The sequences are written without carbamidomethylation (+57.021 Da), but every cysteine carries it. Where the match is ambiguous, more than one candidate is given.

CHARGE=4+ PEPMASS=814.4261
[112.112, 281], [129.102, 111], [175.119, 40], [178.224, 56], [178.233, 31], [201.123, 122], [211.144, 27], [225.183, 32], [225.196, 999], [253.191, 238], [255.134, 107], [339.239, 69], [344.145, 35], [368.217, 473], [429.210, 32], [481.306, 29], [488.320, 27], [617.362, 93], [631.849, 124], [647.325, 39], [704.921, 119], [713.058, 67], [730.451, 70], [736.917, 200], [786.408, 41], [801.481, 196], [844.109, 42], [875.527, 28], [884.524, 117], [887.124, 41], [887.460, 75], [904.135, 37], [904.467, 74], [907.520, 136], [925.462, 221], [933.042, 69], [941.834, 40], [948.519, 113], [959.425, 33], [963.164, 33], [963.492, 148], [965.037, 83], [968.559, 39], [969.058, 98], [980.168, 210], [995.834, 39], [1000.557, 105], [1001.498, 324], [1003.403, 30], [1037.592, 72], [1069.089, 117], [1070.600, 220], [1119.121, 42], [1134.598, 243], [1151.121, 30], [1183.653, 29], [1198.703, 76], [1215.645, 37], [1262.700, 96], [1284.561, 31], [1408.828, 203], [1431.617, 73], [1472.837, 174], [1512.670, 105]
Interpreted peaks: a1 112.112, y1 175.119, int(SI) 201.123, int(PI) 211.144, a2 225.196, b2 253.191, int(PIK) 339.239, int(DID) 344.145, b3 368.217, b4 481.306, y4 488.320, y5 617.362, y10²⁺ 631.849, y12-CH4SO²⁺ 704.921, y19³⁺ 713.058, y6 730.451, y12²⁺ 736.917, y7 801.481, y22³⁺ 844.109, y16-CH4SO²⁺ 875.527, y8-CH4SO 884.524, y23³⁺ 887.124, y23³⁺ iso1 887.460, y16²⁺ 907.520, y24³⁺ 925.462, y17-CH4SO²⁺ 933.042, y8 948.519, y25³⁺ 963.164, y17²⁺ 965.037, y18-CH4SO²⁺ 968.559, y18²⁺ 1000.557, y26³⁺ 1001.498, y19²⁺ 1069.089, y9-CH4SO 1070.600, y9 1134.598, y10-CH4SO 1198.703, y10 1262.700, y12-CH4SO 1408.828, y12 1472.837
Proposed peptide: (+26)-LLDIDETEYHADGGKVPIKWM(ox)ALESILR (good, 85%)
Mods: an acetaldehyde adduct on the N-terminus and oxidation on M21
Theoretical neutral mass: 3253.6693 Da
Precursor error: +1.8 ppm
Explained intensity: 79%
Backbone bonds with an ion: 18 of 27
Precursor neutral mass: 3253.675 Da

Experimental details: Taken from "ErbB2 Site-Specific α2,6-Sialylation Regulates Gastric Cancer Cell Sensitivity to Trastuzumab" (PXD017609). The sample is from Homo sapiens. The proteins had been digested by trypsin. Fragmentation by HCD; spectra measured on Orbitrap Fusion.